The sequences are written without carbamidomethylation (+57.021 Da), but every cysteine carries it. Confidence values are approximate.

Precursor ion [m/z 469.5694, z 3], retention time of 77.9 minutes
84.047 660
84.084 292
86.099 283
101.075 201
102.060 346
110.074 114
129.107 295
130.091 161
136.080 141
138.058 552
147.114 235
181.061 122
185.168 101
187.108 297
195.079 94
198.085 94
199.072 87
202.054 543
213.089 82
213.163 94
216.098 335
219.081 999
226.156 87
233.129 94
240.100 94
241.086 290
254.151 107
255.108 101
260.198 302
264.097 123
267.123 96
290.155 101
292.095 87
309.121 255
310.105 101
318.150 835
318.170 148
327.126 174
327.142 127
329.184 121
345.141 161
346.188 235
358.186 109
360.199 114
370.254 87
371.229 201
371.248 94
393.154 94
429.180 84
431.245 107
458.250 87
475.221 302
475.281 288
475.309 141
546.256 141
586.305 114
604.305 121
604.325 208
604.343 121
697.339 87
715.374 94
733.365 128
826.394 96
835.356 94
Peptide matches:
  AM(ox)VLDQEESQLK (99%)
Chemical formula: C58H99N15O23S | Monoisotopic mass: 1405.6759 Da | Precursor mass error: +7.4 ppm | Cleavages seen: 8 of 11 | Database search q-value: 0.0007 | Measured neutral mass: 1405.686 Da
Matched peaks:
84.047 660 none
84.084 292 none
86.099 283 immonium L/I
101.075 201 none
102.060 346 none
110.074 114 none
129.107 295 none
130.091 161 none
136.080 141 none
138.058 552 none
147.114 235 y1
181.061 122 none
185.168 101 none
187.108 297 none
195.079 94 none
198.085 94 none
199.072 87 none
202.054 543 none
213.089 82 none
213.163 94 none
216.098 335 none
219.081 999 b2
226.156 87 none
233.129 94 none
240.100 94 none
241.086 290 none
254.151 107 b3-CH4SO
255.108 101 none
260.198 302 y2
264.097 123 none
267.123 96 none
290.155 101 a3
292.095 87 none
309.121 255 none
310.105 101 none
318.150 835 b3
318.170 148 none
327.126 174 none
327.142 127 none
329.184 121 int. SQL
345.141 161 int. ESQ
346.188 235 none
358.186 109 y6-H2O++
360.199 114 none
370.254 87 none
371.229 201 y3-NH3
371.248 94 none
393.154 94 none
429.180 84 none
431.245 107 none
458.250 87 none
475.221 302 int. M(ox)VLD
475.281 288 y4
475.309 141 none
546.256 141 b5
586.305 114 y10-NH3++
604.305 121 none
604.325 208 y5
604.343 121 none
697.339 87 none
715.374 94 y6-H2O
733.365 128 y6
826.394 96 none
835.356 94 none

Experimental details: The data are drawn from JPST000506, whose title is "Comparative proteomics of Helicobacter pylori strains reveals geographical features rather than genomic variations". Sample conditions: organism: Helicobacter pylori. Protease: trypsin.